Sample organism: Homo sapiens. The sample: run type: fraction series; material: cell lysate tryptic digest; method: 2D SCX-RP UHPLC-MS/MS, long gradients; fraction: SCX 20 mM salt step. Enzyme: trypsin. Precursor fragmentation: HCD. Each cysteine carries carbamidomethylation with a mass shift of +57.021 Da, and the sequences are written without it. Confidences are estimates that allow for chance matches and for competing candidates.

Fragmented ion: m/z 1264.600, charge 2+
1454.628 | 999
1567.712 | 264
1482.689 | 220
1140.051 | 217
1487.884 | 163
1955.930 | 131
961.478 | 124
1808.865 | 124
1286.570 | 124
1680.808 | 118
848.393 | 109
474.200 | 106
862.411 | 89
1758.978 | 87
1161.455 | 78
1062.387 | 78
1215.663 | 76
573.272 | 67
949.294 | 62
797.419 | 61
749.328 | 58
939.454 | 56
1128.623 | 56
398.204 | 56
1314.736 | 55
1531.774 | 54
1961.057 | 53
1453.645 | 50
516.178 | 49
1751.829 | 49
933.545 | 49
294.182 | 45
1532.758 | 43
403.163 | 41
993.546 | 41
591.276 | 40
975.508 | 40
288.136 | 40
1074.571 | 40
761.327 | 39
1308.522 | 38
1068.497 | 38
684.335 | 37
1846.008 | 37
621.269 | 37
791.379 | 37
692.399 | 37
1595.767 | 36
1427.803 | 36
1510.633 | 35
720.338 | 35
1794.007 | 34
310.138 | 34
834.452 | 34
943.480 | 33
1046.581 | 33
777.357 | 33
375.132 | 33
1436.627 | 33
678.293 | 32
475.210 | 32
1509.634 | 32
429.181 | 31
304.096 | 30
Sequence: VADGMVFGALLPCEECSGQ(deam)LVFK (99%)
PTMs: deamidation on Q19 | Formula: C111H174N26O35S3 | Monoisotopic mass: 2527.1797 Da | Bonds covered: 11 of 22 | Source protein: Poly [ADP-ribose] polymerase 1 (PARP1, P09874) | Residues: 283-305 | Species: Homo sapiens | Order taken from the database: V1-M5, P12-E14, C16-S17, G18-V21, F22-K23
Peaks accounted for: 288.136 int GMV, 294.182 y_2, 304.096 int DGM, 375.132 int ADGM, 403.163 int DGMV, 474.200 b_5, 516.178 int PCEE, 573.272 b_6, 692.399 y_6, 720.338 b_7, 777.357 b_8, 848.393 b_9, 939.454 y_8, 943.480 b_10-H2O, 961.478 b_10, 1068.497 y_9, 1074.571 b_11, 1436.627 y_12-H2O, 1454.628 y_12, 1567.712 y_13, 1680.808 y_14, 1751.829 y_15, 1808.865 y_16, 1955.930 y_17